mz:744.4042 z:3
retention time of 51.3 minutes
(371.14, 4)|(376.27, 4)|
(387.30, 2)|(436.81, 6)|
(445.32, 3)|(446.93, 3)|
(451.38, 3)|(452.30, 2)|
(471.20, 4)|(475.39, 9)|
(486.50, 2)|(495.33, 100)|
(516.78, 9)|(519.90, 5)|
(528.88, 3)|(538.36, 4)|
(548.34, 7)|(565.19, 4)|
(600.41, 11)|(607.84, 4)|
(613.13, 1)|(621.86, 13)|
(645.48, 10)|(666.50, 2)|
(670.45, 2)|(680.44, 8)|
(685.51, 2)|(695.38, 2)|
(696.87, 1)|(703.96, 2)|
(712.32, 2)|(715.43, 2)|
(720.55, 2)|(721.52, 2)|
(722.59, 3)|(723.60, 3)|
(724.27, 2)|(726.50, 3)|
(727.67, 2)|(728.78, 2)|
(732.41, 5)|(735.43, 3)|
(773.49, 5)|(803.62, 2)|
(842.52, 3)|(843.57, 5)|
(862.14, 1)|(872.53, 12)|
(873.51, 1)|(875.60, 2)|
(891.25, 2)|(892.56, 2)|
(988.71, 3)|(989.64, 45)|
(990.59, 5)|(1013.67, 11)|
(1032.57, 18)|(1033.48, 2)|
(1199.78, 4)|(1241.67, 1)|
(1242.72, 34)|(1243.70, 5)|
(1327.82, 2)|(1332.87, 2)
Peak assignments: 446.93 y_5++ | 451.38 y_1 | 495.33 y_6++ | 516.78 b_7++ | 538.36 y_2 | 548.34 b_3 | 600.41 y_8++ | 621.86 b_9++ | 645.48 b_4 | 680.44 y_9++ | 773.49 b_5 | 842.52 y_12++ | 872.53 b_6 | 873.51 b_6 iso1 | 875.60 y_5-NH3 | 989.64 y_6 | 990.59 y_6 iso1 | 1032.57 b_7 | 1033.48 b_7 iso1 | 1199.78 y_8 | 1242.72 b_9 | 1243.70 b_9 iso1
Call: (tmtpro)-DGAPQVC(cam)PIPPEQSK(tmtpro)
Conf.: 0.99
Could also be: none in contention
Modified residues: a TMTpro tag on the N-terminus, carbamidomethylation on C7 and a TMTpro tag on K15
Theoretical neutral mass: 2230.1913 Da
Matched intensity: 71%
Bond coverage: 9 of 14
From protein: Serine/threonine-protein kinase MRCK beta (CDC42BPB, Q9Y5S2)
Residues: 1069-1083
Species: Homo sapiens
Residues whose order the peaks leave open: D1-A3, P8-I9, P11-Q13

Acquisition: Biological source: Homo sapiens. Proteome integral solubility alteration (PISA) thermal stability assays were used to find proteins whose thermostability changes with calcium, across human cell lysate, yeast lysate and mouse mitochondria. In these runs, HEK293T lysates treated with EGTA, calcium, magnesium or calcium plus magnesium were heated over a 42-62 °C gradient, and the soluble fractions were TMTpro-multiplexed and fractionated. The sample: strain: HEK293T; material: cell lysate, soluble fraction after heating; treatment: thermal gradient 42-62 °C (PISA); fraction: 2. The enzyme used for digestion was trypsin. MS/MS on Orbitrap Eclipse, fragmentation by CID. Low-resolution MS/MS; allow 0.5 m/z on fragment masses.